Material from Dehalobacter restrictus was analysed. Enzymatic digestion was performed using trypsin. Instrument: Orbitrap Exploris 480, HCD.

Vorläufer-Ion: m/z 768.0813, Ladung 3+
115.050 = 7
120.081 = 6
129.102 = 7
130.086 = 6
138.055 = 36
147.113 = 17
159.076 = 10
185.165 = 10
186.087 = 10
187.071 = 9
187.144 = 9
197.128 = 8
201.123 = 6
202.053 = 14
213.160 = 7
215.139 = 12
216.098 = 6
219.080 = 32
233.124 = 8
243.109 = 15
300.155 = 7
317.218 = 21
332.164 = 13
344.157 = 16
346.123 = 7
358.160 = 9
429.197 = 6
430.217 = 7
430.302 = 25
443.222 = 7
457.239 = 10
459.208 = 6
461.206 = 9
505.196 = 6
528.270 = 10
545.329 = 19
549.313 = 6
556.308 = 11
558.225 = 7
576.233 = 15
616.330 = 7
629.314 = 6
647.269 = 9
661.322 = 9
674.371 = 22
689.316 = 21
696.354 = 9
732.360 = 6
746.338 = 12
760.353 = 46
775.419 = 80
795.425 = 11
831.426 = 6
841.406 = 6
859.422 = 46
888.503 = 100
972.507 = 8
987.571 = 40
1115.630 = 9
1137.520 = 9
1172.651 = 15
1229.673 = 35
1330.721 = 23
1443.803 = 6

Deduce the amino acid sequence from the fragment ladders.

The neutral mass calculated from the precursor m/z 768.0813 and charge 3+ is 2301.222 Da.

y ladder from the C-terminus, baseline water + proton = 19.018:
y1 147.113: +128.095 = K
y3 317.218: +170.105 = a mass that would fit A + V, or G + L/I
y4 430.302: +113.084 = L/I
y5 545.329: +115.027 = D
y6 674.371: +129.042 = E
y7 775.419: +101.048 = T
y8 888.503: +113.084 = L/I
y9 987.571: +99.068 = V
y10 1115.630: +128.059 = Q
y11 1172.651: +57.021 = G
y12 1229.673: +57.022 = G
y13 1330.721: +101.048 = T
y14 1443.803: +113.082 = L/I
MH+ minus the last y ion: 858.43 = a gap of unknown composition

b ladder, starting at 1.007 for a proton, read from the N-terminus:
b2 219.080: +218.073 = a mass that would fit A + M(+15.99), or M + S
b3 332.164: +113.084 = L/I
b4 461.206: +129.042 = E
b5 576.233: +115.027 = D
b6 689.316: +113.083 = L/I
b7 760.353: +71.037 = A
b8 859.422: +99.069 = V
b9 972.507: +113.085 = L/I

These steps get as far as [218.073]LEDLAVLTGGQVLTEDL[170.105]K, leaving the gaps open. Each L may be isoleucine.

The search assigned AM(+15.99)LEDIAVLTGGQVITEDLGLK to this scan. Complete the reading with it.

AM(+15.99) accounts for the 218.073 gap (calc. 218.073).
GL accounts for the 170.105 gap (calc. 170.106).
Total: 2301.214 Da calculated, 2301.222 Da from the precursor.

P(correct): 0.99
Assigned peaks:
- 147.113: y1
- 317.218: y3
- 430.302: y4
- 545.329: y5
- 674.371: y6
- 775.419: y7
- 888.503: y8
- 987.571: y9
- 1115.630: y10
- 1172.651: y11
- 1229.673: y12
- 1330.721: y13
- 1443.803: y14
- 219.080: b2
- 332.164: b3
- 461.206: b4
- 576.233: b5
- 689.316: b6
- 760.353: b7
- 859.422: b8
- 972.507: b9
- 129.102: y1-H2O
- 130.086: y1-NH3
- 549.313: y10-H2O 2+
- 558.225: b5-H2O
- 696.354: b7-CH4SO
- 795.425: b8-CH4SO
- 841.406: b8-H2O
- 661.322: a6
- 732.360: a7
- 831.426: a8
- 115.050: GG internal
- 159.076: TG internal
- 185.165: VL-CO internal
- 186.087: GQ internal
- 187.144: LT-CO internal
- 197.128: LT-H2O internal
- 213.160: VL internal
- 215.139: LT internal
- 216.098: TGG internal
- 243.109: GGQ internal
- 300.155: DIA internal
- 344.157: TGGQ internal
- 346.123: TED internal
- 358.160: LED internal
- 429.197: EDIA internal
- 459.208: ITED internal
- 505.196: M(+15.99)LED internal